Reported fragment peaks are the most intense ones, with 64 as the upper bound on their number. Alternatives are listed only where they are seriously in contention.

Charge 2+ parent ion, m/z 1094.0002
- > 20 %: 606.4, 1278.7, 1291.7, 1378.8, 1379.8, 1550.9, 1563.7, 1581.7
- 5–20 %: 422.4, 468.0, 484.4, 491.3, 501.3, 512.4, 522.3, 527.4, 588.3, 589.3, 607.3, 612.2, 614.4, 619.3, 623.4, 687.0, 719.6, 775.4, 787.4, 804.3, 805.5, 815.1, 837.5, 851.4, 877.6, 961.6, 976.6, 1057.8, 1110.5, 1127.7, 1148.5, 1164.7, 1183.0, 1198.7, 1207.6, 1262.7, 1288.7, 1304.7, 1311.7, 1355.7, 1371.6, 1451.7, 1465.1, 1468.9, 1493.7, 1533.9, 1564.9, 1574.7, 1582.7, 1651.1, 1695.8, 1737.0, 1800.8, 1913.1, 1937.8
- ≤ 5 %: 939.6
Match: ETFC(+57.02)VGDSPAC(+57.02)MLLPSFQK
Chance of being right: 99%
PTMs: carbamidomethylation on C4 and carbamidomethylation on C11 | Elemental formula: C95H147N23O30S3 | Calculated monoisotopic mass: 2185.9846 Da | Precursor mass error: +0.6 ppm | Intensity explained: 54% | Backbone bonds with an ion: 9 of 18 | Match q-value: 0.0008 | Measured neutral mass: 2185.986 Da | Order taken from the database: E1-V5, P9-M12, P15-S16, Q18-K19
Ion assignments: y3 = 422.4, y4-H2O = 491.3, y5-H2O = 588.3, y5 = 606.4, y5 M+1 = 607.3, b5-H2O = 619.3, y6 = 719.6, y11 = 1291.7, b12 = 1355.7, y12 = 1378.8, b13-NH3 = 1451.7, b13 = 1468.9, y13 = 1493.7, y14-NH3 = 1533.9, y14 = 1550.9, b14-H2O = 1563.7, b14-H2O M+1 = 1564.9, b14 = 1581.7, b14 M+1 = 1582.7, b17 = 1913.1

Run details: Species of origin: Gallus gallus. SILAC labelling (Arg10, Lys8), chromosome scaffold isolation; LC-MS/MS on LTQ Orbitrap Velos with CID and ion trap MS2. Enzyme used for proteolysis: trypsin. Which instrument? LTQ Orbitrap Velos. Fragment tolerance: 0.5 m/z.